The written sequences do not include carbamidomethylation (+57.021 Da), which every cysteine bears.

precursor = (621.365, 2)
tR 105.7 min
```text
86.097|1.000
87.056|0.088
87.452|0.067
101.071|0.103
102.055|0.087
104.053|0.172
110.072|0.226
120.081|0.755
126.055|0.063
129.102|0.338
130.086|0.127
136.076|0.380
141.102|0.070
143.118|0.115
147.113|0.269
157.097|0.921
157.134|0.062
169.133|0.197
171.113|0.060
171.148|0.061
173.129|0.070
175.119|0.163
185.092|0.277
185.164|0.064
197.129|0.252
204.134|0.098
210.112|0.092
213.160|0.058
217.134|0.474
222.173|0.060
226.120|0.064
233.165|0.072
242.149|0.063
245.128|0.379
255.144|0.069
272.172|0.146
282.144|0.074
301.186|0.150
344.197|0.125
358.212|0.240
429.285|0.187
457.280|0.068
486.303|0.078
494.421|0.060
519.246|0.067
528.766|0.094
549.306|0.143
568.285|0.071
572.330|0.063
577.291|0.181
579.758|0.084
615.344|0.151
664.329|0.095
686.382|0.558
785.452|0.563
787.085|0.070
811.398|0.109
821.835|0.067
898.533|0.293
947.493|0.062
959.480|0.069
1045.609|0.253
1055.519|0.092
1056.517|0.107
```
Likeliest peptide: VPFLVAETLPR
Reliability: 0.99
Elemental formula: C59H96N14O15 | Bond coverage: 8 of 10 | Protein match: 5'-AMP-activated protein kinase catalytic subunit alpha-1 (prkaa1, A0A8C4I529) | Location: 387-397 | Species: Dicentrarchus labrax | Stretches of unproven order: V1-P2, T8-L9
Assignments:
86.097,imm. L/I
102.055,imm. E
120.081,imm. F
169.133,a2+
175.119,y1+
197.129,b2+
255.144,y2-NH3+
272.172,y2+
344.197,b3+
358.212,PFL internal
429.285,a4+
457.280,b4+
486.303,y4+
615.344,y5+
686.382,y6+
785.452,y7+
898.533,y8+
1045.609,y9+

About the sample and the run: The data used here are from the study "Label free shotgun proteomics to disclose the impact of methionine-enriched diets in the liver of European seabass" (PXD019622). The biological material was derived from Dicentrarchus labrax. Experimental condition: material: liver; time: 85 days of feeding. Proteins were proteolysed with trypsin. Recorded on Q Exactive.